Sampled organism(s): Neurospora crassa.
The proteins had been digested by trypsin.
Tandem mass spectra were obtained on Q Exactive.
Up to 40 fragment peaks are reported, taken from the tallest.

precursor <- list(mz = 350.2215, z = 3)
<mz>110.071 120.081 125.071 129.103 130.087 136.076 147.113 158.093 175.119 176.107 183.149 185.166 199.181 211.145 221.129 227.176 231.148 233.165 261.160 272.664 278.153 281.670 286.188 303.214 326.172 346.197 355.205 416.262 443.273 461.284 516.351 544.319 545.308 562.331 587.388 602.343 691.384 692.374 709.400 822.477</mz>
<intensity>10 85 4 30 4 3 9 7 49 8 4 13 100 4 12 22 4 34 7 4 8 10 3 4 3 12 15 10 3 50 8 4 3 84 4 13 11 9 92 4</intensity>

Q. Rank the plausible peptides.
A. ILIFTGTKR [firm]

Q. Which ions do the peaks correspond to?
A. 199.181 = a2; 709.400 = y6; 120.081 = imm(F); 562.331 = y5; 461.284 = y4; 175.119 = y1; 233.165 = IF-CO internal; 227.176 = b2; 355.205 = y6++; 346.197 = y6-H2O++; 691.384 = y6-H2O; 281.670 = y5++; 692.374 = y6-NH3; 261.160 = IF internal; 158.093 = y1-NH3; 544.319 = y5-H2O; 303.214 = y2; 272.664 = y5-H2O++; 231.148 = y4++; 822.477 = y7; 545.308 = y5-NH3; 443.273 = y4-H2O; 286.188 = y2-NH3

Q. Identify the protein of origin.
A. ATP-dependent RNA helicase dbp2 (drh-1, Q7SBC6), residues 384 to 392.